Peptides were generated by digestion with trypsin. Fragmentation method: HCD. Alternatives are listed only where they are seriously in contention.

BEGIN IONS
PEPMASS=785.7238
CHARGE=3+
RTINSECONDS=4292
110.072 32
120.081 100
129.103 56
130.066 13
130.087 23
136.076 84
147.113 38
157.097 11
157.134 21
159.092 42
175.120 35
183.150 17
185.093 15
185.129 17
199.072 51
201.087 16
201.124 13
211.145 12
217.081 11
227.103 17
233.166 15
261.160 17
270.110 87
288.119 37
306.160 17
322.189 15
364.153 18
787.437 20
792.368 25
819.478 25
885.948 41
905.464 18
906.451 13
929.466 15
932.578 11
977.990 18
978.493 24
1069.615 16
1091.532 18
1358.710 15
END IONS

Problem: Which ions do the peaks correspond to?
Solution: y1 +R (175.120), y2 +F (322.189), y7 (819.478), y9 +HI (1069.615), y12 +SSD (1358.710), y15^2 +PEW (885.948), y16^2 +S (929.466), y17^2 +P (977.990), b2 +DT (217.081), b3 +A (288.119), b2-H2O (199.072), b3-H2O (270.110), PS-CO internal (157.097), AL-CO internal (157.134), LP-CO internal (183.150), PS internal (185.093), AL internal (185.129), AE internal (201.087), LP internal (211.145), PE internal (227.103), imm. H (110.072), imm. F (120.081), imm. W (159.092), y17^2 isotope (978.493)

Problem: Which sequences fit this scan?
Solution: DTALPSPEWSSDHIALLAEFR
Confidence: confident, 99%
Other candidates: none close

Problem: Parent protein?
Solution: poly(A)-specific ribonuclease (LOC123180866, A0A3B5YV34), residues 578 to 598; the same sequence is also encoded elsewhere (other genes: 2).

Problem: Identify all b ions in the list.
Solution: b2 and b3.

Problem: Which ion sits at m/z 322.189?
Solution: m/z 322.189 is due to y2, that is, the last 2 residues (FR), charge 1+.

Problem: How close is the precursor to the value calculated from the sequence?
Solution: A theoretical m/z of 785.7254 puts the error at -2.0 ppm.